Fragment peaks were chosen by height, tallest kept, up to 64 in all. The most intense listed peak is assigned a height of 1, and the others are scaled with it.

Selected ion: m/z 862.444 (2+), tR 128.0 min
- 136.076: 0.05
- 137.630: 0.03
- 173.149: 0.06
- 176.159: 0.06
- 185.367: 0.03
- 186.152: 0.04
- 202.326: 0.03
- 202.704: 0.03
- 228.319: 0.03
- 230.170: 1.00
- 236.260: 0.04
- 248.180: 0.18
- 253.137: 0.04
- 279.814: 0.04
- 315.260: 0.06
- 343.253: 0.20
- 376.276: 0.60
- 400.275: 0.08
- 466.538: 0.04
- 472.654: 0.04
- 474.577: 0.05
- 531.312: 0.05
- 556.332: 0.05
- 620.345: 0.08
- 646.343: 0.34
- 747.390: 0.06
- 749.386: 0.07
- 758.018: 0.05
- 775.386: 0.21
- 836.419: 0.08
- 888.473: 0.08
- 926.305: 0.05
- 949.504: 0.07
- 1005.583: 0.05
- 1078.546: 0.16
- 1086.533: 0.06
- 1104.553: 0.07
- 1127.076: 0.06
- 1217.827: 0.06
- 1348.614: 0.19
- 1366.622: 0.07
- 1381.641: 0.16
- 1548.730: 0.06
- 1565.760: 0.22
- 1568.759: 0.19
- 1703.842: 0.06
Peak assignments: 230.17 [intact tag] | 315.26 [a1] | 343.25 [b1] | 376.28 [y1] | 400.28 [b2] | 531.31 [b3] | 620.35 [y3] | 646.34 [b4] | 747.39 [a5] | 749.39 [y4] | 775.39 [b5] | 836.42 [y5] | 888.47 [b6] | 949.50 [y6] | 1078.55 [y7] | 1086.53 [b8-H2O] | 1104.55 [b8] | 1348.61 [b10] | 1381.64 [y10]
Likeliest peptide: (tmt)-LGMDELSEEDK(tmt)
Estimated confidence: 99%
Could also be: none
Elemental formula: C67[13C]8H124N14[15N]2O27S | Theoretical neutral mass: 1722.8752 Da | Explained intensity: 68% | Neutral mass: 1722.873 Da | Residues the ladder does not order: E9-D10

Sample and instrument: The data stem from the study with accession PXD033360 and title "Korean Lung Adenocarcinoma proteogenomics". The sample material stems from Homo sapiens. The sample: material: lung tissue; clinical group: never-smoker lung adenocarcinoma without EGFR or ALK alteration; extract: tryptic peptides, high-pH reversed-phase fraction, global proteome; fraction: 12. Enzyme: trypsin. Note that the data were acquired on Q Exactive with HCD fragmentation.